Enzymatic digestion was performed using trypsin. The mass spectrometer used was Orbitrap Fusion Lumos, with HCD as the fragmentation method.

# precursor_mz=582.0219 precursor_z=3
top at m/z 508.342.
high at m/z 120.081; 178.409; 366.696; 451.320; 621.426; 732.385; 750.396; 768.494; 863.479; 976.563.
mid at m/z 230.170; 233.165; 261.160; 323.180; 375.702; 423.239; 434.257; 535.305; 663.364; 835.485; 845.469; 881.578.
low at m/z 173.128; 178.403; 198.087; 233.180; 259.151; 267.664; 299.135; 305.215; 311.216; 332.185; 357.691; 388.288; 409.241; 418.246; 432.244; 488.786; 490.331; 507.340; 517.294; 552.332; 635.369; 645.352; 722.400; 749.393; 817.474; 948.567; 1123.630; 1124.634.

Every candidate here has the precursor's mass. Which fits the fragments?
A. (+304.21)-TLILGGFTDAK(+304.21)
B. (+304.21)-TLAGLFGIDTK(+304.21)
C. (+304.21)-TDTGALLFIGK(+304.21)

C fits best. Number of matched b and y ions: 1 for A, 1 for B and 10 for C.

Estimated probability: 99%
Marked peaks:
  120.081 Imm-F
  233.165 int. LF-CO
  261.160 int. LF
  305.215 intact tag
  311.216 y3 2+
  451.320 y1
  490.331 y2-H2O
  508.342 y2
  621.426 y3
  722.400 a5
  732.385 b5-H2O
  750.396 b5
  768.494 y4
  835.485 a6
  845.469 b6-H2O
  863.479 b6
  881.578 y5
  948.567 a7
  976.563 b7
  1123.630 b8
  1124.634 b8 13C